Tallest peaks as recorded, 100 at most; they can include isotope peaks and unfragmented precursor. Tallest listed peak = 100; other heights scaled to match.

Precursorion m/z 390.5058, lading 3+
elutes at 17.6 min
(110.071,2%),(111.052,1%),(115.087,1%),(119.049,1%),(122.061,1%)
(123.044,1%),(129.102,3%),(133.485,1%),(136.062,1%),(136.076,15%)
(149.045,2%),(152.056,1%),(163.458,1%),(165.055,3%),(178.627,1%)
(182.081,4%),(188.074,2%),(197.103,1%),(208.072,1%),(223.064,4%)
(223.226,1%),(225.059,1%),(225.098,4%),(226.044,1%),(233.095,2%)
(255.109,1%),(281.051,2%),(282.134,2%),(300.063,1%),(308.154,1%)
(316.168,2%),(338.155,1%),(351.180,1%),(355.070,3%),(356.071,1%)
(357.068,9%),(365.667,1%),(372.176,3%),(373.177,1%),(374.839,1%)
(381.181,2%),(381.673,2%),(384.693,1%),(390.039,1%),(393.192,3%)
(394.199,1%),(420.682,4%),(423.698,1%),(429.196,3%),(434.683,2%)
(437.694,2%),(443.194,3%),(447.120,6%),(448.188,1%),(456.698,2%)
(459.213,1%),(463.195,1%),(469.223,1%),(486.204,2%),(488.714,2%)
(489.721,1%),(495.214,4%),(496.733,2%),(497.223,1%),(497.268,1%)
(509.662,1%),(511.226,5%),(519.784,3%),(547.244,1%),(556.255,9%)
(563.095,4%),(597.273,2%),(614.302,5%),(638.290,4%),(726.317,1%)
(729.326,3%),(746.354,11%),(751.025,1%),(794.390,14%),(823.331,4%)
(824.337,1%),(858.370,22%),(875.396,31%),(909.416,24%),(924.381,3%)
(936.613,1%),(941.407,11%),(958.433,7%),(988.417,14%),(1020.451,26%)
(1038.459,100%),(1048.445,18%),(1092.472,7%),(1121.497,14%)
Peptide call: MEDRGRENY
Match confidence: 99%
Explained intensity: 43%
Backbone bonds with an ion: 6 of 8
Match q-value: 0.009
Species: Homo sapiens
Order not fixed by the main ion series: G5-E7
Fragment matches: 182.081 y1 +Y | 638.290 y5 | 794.390 y6 +R | 909.416 y7 +D | 1038.459 y8 +E | 437.694 b7++ | 988.417 b8 +N | 282.134 y4-H2O++ | 1020.451 y8-H2O | 486.204 b8-NH3++ | 233.095 a2 | 136.076 Imm-Y

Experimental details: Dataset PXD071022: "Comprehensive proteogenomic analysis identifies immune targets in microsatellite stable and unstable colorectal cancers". Sampled organism(s): Homo sapiens. The sample: material: primary tumor tissue (sigmoid colon); clinical group: colon adenocarcinoma; extract: HLA class I peptides (W6/32 immunoprecipitation). No protease digestion was performed before the peptides were measured. The measurements were made on Orbitrap Ascend.